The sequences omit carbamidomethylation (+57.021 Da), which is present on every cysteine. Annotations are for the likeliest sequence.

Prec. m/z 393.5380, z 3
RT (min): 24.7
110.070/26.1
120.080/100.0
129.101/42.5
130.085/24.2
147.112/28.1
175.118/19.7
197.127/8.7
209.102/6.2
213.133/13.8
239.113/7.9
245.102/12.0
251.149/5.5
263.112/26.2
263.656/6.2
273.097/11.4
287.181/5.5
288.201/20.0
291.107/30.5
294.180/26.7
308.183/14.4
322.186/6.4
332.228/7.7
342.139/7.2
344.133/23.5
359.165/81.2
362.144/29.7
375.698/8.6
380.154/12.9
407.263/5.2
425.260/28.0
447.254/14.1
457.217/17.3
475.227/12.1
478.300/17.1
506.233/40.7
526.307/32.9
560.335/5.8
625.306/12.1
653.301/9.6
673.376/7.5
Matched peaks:
m/z 120.08: F immonium
m/z 359.17: b3
m/z 506.23: b4
m/z 526.31: y4
m/z 425.26: y3
m/z 110.07: H immonium
m/z 288.20: y2
m/z 175.12: y1
m/z 213.13: y3²⁺
m/z 625.31: a5
m/z 653.30: b5
m/z 239.11: TH internal
m/z 673.38: y5
m/z 342.14: b3-NH3
m/z 263.66: y4²⁺
m/z 251.15: HI internal
ID: RSDFFTHIR (confidence 99%)
Elemental formula: C53H79N17O14
Backbone bonds with an ion: 6 of 8
Protein: Magnesium transport protein CorA (corA, A5FE26)
Residues: 144-152
Observed mass: 1177.592 Da

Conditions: Source organism: Flavobacterium johnsoniae UW101. Recorded for this sample: strain: UW101; material: soluble fraction; extract: SDS-PAGE gel bands, trypsin digest. Digested with trypsin. Instrument used: Orbitrap Fusion Lumos.